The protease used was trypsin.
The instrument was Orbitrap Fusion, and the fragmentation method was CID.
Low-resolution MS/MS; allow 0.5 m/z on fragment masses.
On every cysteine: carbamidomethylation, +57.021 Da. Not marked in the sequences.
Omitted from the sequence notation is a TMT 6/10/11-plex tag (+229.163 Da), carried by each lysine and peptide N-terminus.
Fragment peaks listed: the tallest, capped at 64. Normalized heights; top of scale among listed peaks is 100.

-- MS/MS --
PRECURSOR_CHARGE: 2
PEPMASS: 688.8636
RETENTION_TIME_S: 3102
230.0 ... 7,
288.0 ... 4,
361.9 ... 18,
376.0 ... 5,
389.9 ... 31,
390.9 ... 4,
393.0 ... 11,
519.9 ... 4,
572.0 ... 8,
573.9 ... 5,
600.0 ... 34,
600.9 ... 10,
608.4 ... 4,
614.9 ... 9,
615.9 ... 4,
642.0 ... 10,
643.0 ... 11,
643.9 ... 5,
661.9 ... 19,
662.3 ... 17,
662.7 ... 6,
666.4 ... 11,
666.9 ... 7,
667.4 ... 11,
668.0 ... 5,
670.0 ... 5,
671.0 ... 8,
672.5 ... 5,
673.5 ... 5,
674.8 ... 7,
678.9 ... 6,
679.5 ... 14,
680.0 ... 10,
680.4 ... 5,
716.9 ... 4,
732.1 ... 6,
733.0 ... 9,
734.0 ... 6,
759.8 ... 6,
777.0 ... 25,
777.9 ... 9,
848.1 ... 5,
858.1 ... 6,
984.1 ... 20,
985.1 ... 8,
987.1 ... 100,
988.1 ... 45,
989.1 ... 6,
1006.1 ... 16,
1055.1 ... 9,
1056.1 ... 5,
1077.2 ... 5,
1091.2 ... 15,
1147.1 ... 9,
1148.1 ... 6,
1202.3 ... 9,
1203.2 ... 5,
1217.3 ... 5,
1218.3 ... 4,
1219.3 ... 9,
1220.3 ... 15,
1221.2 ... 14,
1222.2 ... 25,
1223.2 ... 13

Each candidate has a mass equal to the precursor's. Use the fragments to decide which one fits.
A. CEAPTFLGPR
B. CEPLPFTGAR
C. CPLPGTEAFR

Answer C: CPLPGTEAFR.

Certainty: 95%
Peak annotations: 361.9 -> a1 | 376.0 -> y3-NH3 | 389.9 -> b1 | 390.9 -> b1+i | 393.0 -> y3 | 572.0 -> a3 | 600.0 -> b3 | 600.9 -> b3+i | 661.9 -> y6-H2O | 678.9 -> b4-H2O | 679.5 -> precursor-H2O²⁺ | 680.0 -> y6 | 777.0 -> y7 | 777.9 -> y7+i | 984.1 -> b7 | 985.1 -> b7+i | 987.1 -> y9 | 988.1 -> y9+i | 1055.1 -> b8 | 1056.1 -> b8+i | 1202.3 -> b9 | 1203.2 -> b9+i